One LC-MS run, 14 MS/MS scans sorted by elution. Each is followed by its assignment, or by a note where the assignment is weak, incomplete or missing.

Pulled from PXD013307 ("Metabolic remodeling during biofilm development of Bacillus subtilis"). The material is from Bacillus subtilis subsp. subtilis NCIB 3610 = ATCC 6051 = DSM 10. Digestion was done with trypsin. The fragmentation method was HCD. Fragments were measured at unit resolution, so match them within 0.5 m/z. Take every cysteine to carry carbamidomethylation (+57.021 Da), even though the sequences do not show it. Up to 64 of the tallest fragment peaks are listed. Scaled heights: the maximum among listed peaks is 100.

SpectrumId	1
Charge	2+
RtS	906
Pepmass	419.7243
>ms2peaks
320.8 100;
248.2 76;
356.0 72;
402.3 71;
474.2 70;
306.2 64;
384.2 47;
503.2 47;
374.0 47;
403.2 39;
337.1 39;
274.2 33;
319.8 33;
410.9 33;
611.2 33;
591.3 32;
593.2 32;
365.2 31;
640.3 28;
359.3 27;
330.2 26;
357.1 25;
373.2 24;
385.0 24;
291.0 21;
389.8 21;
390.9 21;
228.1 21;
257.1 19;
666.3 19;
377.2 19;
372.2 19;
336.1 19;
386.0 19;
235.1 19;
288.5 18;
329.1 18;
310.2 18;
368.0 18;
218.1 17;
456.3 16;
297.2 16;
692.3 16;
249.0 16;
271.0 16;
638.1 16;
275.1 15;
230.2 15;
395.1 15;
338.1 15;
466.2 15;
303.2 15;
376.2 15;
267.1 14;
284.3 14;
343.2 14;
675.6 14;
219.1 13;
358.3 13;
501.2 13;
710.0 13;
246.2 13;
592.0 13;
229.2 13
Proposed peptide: AGVHPETK
ID confidence: 0.99
Fragment matches:
| m/z | ion |
|---|---|
| 228.1 | b3 |
| 248.2 | y2 |
| 306.2 | y5^2+ |
| 365.2 | b4 |
| 377.2 | y3 |
| 384.2 | y7^2+ |
| 410.9 | p-H2O^2+ |
| 456.3 | y4-H2O |
| 474.2 | y4 |
| 591.3 | b6 |
| 611.2 | y5 |
| 692.3 | b7 |

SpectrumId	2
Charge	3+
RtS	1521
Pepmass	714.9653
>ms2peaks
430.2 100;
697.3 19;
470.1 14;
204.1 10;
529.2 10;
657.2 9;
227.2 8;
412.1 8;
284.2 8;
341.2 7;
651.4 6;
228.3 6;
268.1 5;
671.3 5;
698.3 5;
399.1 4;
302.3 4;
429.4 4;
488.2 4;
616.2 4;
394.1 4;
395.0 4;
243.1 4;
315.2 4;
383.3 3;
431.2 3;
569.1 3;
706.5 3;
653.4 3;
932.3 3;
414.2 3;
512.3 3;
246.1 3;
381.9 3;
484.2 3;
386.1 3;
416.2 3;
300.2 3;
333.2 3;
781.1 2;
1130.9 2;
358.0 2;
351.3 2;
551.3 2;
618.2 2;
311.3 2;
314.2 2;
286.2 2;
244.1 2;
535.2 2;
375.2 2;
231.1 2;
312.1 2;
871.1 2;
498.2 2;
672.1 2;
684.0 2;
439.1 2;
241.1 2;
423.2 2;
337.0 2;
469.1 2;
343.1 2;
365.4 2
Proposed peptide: DGIHGATFASEEM(ox)SDSSEEK
ID confidence: 0.90
Fragment matches:
| m/z | ion |
|---|---|
| 268.1 | b3-H2O |
| 286.2 | b3 |
| 423.2 | b4 |
| 470.1 | b10-H2O^2+ |
| 529.2 | y9^2+ |
| 551.3 | b6 |

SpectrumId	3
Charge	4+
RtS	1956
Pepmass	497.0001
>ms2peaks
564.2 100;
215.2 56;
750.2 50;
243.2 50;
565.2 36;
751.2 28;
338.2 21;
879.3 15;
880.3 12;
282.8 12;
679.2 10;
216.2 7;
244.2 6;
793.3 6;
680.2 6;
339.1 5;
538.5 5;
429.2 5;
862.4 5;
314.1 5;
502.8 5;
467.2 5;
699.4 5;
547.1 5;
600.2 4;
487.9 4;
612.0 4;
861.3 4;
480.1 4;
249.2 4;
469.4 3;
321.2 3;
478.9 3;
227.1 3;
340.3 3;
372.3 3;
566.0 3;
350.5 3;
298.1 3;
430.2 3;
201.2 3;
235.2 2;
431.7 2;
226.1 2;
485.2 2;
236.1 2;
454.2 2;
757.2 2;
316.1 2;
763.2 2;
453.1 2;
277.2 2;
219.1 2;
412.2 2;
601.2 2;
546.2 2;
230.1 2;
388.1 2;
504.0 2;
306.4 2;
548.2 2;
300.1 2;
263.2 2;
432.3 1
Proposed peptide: YLNDQEFAAAYVSTHKK
ID confidence: 0.90
Fragment matches:
| m/z | ion |
|---|---|
| 249.2 | a2 |
| 467.2 | y8^2+ |
| 502.8 | y9^2+ |
| 600.2 | y5 |
| 601.2 | y5 13C |
| 612.0 | y11^2+ |
| 699.4 | y6 |
| 862.4 | y7 |

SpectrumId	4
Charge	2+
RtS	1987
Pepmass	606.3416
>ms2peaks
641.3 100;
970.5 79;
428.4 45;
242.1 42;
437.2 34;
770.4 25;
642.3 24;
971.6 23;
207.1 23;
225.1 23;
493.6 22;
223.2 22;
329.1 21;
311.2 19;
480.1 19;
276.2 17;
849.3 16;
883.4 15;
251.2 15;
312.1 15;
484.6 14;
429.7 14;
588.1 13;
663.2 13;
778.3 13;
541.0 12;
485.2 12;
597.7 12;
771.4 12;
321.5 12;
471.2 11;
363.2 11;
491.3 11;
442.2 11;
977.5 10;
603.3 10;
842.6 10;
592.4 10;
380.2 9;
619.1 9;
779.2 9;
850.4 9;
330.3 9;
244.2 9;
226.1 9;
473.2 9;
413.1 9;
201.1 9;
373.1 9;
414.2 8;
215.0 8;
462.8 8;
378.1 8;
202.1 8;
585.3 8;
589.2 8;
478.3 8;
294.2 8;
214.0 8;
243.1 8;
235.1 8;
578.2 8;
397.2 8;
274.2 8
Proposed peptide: LQSLEPAGIGAR
ID confidence: 0.90
Fragment matches:
| m/z | ion |
|---|---|
| 214.0 | a2 |
| 225.1 | b2-NH3 |
| 242.1 | b2 |
| 329.1 | b3 |
| 442.2 | b4 |
| 473.2 | y5 |
| 641.3 | y7 |
| 642.3 | y7 13C |
| 770.4 | y8 |
| 771.4 | y8 13C |
| 778.3 | b8-H2O |
| 883.4 | y9 |
| 970.5 | y10 |
| 971.6 | y10 13C |

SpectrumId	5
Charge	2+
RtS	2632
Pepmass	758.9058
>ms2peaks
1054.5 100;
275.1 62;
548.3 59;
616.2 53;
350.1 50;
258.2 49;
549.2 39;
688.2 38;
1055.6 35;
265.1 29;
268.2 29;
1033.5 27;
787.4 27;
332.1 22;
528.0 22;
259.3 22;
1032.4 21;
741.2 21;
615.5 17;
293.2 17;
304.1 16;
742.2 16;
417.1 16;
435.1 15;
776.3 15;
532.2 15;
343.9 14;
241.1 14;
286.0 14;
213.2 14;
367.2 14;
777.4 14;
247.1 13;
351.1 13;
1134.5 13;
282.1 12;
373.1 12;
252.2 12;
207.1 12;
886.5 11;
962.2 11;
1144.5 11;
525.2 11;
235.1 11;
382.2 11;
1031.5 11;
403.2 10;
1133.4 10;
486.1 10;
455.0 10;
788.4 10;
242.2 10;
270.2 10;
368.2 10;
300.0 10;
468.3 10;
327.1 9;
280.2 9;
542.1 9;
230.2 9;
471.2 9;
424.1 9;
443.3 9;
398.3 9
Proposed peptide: EYGLPAVVGVENAAK
ID confidence: 0.99
Fragment matches:
| m/z | ion |
|---|---|
| 265.1 | a2 |
| 275.1 | b2-H2O |
| 332.1 | b3-H2O |
| 350.1 | b3 |
| 351.1 | b3 13C |
| 403.2 | y4 |
| 528.0 | y11^2+ |
| 532.2 | y5 |
| 542.1 | b5-H2O |
| 688.2 | y7 |
| 787.4 | y8 |
| 788.4 | y8 13C |
| 886.5 | y9 or b9 |
| 1054.5 | y11 |
| 1055.6 | y11 13C |

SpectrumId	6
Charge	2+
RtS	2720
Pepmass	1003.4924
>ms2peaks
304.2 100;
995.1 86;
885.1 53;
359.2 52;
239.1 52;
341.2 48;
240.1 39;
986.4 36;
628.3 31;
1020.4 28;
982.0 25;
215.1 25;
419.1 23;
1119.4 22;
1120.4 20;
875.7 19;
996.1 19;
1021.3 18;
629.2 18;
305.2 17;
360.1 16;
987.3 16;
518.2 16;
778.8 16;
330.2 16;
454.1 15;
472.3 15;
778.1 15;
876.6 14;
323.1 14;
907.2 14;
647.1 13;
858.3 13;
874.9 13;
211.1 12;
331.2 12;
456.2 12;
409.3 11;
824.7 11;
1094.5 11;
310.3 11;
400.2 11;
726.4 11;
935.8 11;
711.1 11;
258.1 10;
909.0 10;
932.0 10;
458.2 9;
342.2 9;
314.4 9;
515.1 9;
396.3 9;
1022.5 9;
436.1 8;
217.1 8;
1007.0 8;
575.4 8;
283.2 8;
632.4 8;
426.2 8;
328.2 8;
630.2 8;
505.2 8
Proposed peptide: GSITLDGKDVLEMEVDER
ID confidence: 0.99
Fragment matches:
| m/z | ion |
|---|---|
| 258.1 | b3 |
| 304.2 | y2 |
| 341.2 | b4-H2O |
| 359.2 | b4 |
| 360.1 | b4 13C |
| 419.1 | y3 |
| 454.1 | b5-H2O |
| 472.3 | b5 |
| 518.2 | y4 |
| 647.1 | y5 |
| 778.1 | y6 |
| 874.9 | y15^2+ |
| 907.2 | y7 |
| 986.4 | b10 |
| 987.3 | b10 13C |
| 1020.4 | y8 |
| 1021.3 | y8 13C |
| 1119.4 | y9 |

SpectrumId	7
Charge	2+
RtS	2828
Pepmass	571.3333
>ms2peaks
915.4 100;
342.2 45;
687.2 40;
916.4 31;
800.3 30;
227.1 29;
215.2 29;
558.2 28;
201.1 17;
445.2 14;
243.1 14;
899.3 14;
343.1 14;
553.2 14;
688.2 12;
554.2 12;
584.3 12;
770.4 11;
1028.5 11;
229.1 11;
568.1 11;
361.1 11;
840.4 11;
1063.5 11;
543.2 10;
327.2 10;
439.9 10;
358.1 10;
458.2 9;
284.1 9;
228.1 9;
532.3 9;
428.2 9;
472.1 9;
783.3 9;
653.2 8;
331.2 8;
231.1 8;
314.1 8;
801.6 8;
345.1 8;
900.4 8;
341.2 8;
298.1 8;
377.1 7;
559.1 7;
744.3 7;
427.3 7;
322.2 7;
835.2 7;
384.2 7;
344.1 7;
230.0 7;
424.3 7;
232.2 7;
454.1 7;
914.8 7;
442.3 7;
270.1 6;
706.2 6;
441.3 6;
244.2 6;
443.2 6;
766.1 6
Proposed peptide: LLDIELNVGR
ID confidence: 0.99
Fragment matches:
| m/z | ion |
|---|---|
| 227.1 | b2 |
| 314.1 | a3 or y3-NH3 |
| 331.2 | y3 |
| 342.2 | b3 |
| 428.2 | y4-NH3 |
| 445.2 | y4 |
| 458.2 | y8^2+ |
| 558.2 | y5 |
| 559.1 | y5 13C |
| 584.3 | b5 |
| 687.2 | y6 |
| 688.2 | y6 13C |
| 800.3 | y7 |
| 915.4 | y8 |
| 916.4 | y8 13C |
| 1028.5 | y9 |

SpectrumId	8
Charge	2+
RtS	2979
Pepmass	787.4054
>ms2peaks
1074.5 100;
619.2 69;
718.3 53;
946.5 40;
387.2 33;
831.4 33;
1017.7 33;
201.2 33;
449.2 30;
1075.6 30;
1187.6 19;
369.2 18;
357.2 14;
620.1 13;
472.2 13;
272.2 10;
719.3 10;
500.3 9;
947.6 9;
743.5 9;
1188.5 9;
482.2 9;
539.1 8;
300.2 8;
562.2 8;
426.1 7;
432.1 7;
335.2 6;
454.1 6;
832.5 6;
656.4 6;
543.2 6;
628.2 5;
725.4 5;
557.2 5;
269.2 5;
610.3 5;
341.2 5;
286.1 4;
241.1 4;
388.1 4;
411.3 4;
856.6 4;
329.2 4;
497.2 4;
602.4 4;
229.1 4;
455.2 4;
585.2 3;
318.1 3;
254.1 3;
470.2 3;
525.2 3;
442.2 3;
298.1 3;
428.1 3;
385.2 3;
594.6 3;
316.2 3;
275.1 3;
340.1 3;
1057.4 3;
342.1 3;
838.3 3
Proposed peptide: SIADLGADIVGINCR
ID confidence: 0.99
Fragment matches:
| m/z | ion |
|---|---|
| 201.2 | b2 |
| 254.1 | b3-H2O |
| 272.2 | b3 |
| 318.1 | y2-NH3 |
| 335.2 | y2 |
| 369.2 | b4-H2O |
| 387.2 | b4 |
| 388.1 | b4 13C |
| 432.1 | y3-NH3 |
| 449.2 | y3 |
| 472.2 | a5 |
| 482.2 | b5-H2O |
| 500.3 | b5 |
| 539.1 | b6-H2O |
| 557.2 | b6 |
| 562.2 | y4 |
| 602.4 | y5-NH3 |
| 610.3 | b7-H2O |
| 619.2 | y5 |
| 620.1 | y5 13C |
| 628.2 | b7 |
| 718.3 | y6 |
| 719.3 | y6 13C |
| 725.4 | b8-H2O |
| 743.5 | b8 |
| 831.4 | y7 |
| 832.5 | y7 13C |
| 838.3 | b9-H2O |
| 856.6 | b9 |
| 946.5 | y8 |
| 947.6 | y8 13C |
| 1017.7 | y9 |
| 1074.5 | y10 |
| 1075.6 | y10 13C |
| 1187.6 | y11 |
| 1188.5 | y11 13C |

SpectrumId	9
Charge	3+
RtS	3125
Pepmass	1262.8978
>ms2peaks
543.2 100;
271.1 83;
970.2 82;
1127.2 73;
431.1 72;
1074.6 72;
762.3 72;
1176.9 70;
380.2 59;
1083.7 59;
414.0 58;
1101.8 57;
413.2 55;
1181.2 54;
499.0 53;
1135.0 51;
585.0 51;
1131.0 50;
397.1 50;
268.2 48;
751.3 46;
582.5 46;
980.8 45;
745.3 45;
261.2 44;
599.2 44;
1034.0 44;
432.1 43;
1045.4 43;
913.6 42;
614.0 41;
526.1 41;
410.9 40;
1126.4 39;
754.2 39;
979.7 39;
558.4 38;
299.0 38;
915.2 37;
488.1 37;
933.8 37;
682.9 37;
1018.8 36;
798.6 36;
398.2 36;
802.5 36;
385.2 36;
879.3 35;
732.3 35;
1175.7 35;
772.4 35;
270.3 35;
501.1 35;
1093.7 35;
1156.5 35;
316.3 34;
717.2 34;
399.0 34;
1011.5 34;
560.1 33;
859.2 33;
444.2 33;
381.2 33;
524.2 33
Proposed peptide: EIWEDGEQWIGDQLETTAYPNGKPDLSEGEQHD
ID confidence: 0.90
Fragment matches:
| m/z | ion |
|---|---|
| 271.1 | y2 |
| 859.2 | b7 |
| 879.3 | y16^2+ |
| 1126.4 | y10 |

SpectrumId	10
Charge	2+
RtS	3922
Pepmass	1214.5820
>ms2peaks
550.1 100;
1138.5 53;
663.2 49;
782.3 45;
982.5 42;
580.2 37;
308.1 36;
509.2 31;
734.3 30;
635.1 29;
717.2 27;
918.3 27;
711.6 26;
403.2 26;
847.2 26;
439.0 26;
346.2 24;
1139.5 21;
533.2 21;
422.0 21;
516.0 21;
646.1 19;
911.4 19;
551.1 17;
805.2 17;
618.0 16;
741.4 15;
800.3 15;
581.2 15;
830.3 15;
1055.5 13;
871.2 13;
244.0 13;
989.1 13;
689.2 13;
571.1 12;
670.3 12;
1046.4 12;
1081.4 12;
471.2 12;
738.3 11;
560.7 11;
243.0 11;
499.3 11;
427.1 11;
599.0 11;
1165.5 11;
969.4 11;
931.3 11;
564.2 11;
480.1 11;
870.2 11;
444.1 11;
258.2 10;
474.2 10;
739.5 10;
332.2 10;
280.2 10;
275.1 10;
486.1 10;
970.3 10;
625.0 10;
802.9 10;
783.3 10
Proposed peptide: M(ox)CNQIAIAAGMIGVAEAMAYAQK
ID confidence: 0.99
Fragment matches:
| m/z | ion |
|---|---|
| 258.2 | y2-NH3 |
| 275.1 | y2 |
| 308.1 | b2 |
| 346.2 | y3 |
| 422.0 | b3 |
| 509.2 | y4 |
| 533.2 | b4-NH3 |
| 550.1 | b4 |
| 551.1 | b4 13C |
| 580.2 | y5 |
| 581.2 | y5 13C |
| 646.1 | b5-NH3 |
| 663.2 | b5 |
| 717.2 | b6-NH3 |
| 734.3 | b6 |
| 782.3 | y7 |
| 783.3 | y7 13C |
| 830.3 | b7-NH3 |
| 847.2 | b7 |
| 911.4 | y8 |
| 918.3 | b8 |
| 982.5 | y9 |
| 1046.4 | b10 |
| 1081.4 | y10 |
| 1138.5 | y11 |
| 1139.5 | y11 13C |

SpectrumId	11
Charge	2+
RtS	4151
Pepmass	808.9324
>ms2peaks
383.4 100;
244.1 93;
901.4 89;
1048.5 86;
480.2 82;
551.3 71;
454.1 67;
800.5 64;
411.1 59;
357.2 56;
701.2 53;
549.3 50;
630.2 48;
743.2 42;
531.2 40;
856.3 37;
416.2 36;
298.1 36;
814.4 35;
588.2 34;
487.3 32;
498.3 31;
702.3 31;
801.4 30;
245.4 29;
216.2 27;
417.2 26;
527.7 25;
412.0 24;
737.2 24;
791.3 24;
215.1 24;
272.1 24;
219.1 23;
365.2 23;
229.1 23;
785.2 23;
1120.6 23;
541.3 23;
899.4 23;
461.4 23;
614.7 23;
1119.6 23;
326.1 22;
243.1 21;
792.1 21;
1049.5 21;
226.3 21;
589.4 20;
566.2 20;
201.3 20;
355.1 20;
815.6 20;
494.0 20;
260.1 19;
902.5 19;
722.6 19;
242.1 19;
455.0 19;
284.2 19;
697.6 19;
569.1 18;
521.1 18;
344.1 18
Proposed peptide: (pyro)-QGEISAFSAIVSSLPK
ID confidence: 0.99
Fragment matches:
| m/z | ion |
|---|---|
| 244.1 | y2 |
| 298.1 | b3 |
| 357.2 | y3 |
| 411.1 | b4 |
| 480.2 | b5-H2O |
| 498.3 | b5 |
| 531.2 | y5 |
| 569.1 | b6 |
| 630.2 | y6 |
| 814.4 | y8 |
| 815.6 | y8 13C |
| 856.3 | b9-H2O |
| 901.4 | y9 |
| 902.5 | y9 13C |
| 1048.5 | y10 |
| 1049.5 | y10 13C |
| 1119.6 | y11 |

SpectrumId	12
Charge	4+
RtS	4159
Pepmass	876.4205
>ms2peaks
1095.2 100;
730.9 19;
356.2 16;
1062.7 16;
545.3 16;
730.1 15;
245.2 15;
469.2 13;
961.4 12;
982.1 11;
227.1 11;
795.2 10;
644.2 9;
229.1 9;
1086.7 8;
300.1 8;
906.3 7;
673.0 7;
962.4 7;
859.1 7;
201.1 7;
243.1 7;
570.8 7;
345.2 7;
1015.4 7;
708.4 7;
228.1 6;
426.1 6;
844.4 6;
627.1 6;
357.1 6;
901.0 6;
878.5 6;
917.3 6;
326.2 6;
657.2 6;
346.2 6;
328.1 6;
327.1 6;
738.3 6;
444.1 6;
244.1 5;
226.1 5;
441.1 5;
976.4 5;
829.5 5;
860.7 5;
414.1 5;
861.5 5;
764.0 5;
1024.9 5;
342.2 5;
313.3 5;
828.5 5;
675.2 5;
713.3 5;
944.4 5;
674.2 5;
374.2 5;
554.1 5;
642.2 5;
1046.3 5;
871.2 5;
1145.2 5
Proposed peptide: DAINMVEAGADEVPEEIMLEAIM(ox)FGHEEIKR
ID confidence: 0.90
Other candidates: DAINMVEAGADEVPEEIM(ox)LEAIMFGHEEIKR 0.10
The peaks do not settle the modification site.
Fragment matches, assuming the first:
| m/z | ion |
|---|---|
| 300.1 | b3 |
| 414.1 | b4 |
| 545.3 | y4 or b5 |
| 644.2 | b6 |
| 674.2 | y5 |
| 730.1 | y18^3+ |
| 795.2 | y13^2+ |
| 1015.4 | y8 |
| 1062.7 | y28-H2O^3+ |

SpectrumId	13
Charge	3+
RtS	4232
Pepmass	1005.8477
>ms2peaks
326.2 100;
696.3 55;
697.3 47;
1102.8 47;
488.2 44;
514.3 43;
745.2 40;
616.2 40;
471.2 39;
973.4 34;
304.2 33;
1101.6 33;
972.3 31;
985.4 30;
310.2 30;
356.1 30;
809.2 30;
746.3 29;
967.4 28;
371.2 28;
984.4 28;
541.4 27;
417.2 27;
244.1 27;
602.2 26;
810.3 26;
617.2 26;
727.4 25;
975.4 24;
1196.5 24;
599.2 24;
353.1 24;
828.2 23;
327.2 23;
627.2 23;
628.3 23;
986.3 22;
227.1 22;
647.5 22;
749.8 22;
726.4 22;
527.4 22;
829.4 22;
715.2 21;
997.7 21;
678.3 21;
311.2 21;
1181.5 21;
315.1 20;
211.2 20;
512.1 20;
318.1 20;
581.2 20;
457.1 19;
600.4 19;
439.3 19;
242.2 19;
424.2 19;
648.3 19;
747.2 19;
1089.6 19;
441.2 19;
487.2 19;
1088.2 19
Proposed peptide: NQPGDLLLEQADVVLTIGYDPIEYDPK
ID confidence: 0.60
Fragment matches:
| m/z | ion |
|---|---|
| 227.1 | y2-NH3 |
| 244.1 | y2 |
| 326.2 | y5^2+ |
| 512.1 | b5 |
| 1196.5 | y10 |

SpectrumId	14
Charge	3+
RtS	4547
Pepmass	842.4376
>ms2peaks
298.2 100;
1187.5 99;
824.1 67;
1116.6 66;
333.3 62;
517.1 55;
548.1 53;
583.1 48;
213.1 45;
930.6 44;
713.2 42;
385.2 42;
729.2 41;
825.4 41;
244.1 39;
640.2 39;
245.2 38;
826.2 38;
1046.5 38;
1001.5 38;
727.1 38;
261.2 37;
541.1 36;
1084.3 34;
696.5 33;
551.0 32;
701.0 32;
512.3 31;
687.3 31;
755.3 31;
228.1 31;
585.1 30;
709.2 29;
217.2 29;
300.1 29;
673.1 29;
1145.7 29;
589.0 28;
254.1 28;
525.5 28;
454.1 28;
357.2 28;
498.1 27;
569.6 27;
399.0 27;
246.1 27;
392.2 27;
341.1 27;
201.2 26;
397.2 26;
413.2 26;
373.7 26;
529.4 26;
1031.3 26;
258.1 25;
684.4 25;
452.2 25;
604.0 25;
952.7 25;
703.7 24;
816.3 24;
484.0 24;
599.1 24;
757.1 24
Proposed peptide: VLSIDAGFGLGEALVSGLVSADCFK
ID confidence: 0.90
Fragment matches:
| m/z | ion |
|---|---|
| 213.1 | b2 |
| 300.1 | b3 |
| 413.2 | b4 |
| 454.1 | y3 |
| 599.1 | b6 |
| 640.2 | y5 |
| 709.2 | y6-H2O |
| 727.1 | y6 |
| 1116.6 | b23^2+ |